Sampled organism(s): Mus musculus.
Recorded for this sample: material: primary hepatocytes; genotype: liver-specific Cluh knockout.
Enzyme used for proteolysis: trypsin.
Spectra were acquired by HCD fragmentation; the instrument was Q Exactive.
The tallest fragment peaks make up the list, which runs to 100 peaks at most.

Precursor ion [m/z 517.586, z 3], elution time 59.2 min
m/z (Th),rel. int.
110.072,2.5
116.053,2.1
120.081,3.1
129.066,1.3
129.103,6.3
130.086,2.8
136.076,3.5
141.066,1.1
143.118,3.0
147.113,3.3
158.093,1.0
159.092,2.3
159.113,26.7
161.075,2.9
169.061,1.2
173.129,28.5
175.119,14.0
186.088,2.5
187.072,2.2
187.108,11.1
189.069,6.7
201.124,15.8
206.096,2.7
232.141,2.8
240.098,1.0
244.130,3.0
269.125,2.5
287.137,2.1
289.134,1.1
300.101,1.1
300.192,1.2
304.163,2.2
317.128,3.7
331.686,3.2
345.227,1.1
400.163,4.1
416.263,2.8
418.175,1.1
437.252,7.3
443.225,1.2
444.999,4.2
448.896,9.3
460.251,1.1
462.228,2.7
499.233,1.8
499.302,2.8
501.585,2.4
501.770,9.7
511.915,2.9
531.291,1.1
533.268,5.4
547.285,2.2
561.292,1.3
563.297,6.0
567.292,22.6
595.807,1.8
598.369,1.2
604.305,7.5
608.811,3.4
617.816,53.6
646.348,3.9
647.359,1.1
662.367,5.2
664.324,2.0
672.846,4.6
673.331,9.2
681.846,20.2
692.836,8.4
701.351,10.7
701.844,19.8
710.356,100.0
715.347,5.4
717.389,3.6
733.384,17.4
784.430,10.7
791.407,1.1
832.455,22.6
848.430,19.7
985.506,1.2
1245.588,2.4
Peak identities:
158.09	y1-NH3
161.08	a2
175.12	y1
186.09	internal GQ
189.07	b2
244.13	internal SGV
287.14	y2-NH3
289.13	a3
300.10	b3-NH3
304.16	y2
317.13	b3
400.16	b4-H2O
418.18	b4
437.25	y8++
443.23	y4-NH3
460.25	y4
501.77	y9++
511.92	precursor-NH3+++
547.29	y5
567.29	y10++
604.31	y6
608.81	y11-H2O++
617.82	y11++
672.85	y12-H2O++
673.33	y12-NH3++
681.85	y12++
701.35	y13-H2O++
701.84	y13-NH3++
710.36	y13++
717.39	y7
985.51	y9-NH3
Best match: MGQTMERIGSGVER
Est. probability: 99%
Other candidates: none
PTMs: none
Chemical formula: C61H107N21O22S2
Theoretical neutral mass: 1549.7341 Da
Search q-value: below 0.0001
From protein: Heterogeneous nuclear ribonucleoprotein M (Hnrnpm, Q9D0E1)
Observed mass: 1549.736 Da
Likely also present: TVVSLTQER (2+), giving b2 201.12, b3 300.19, y4 533.27, y6 733.38, y7 832.46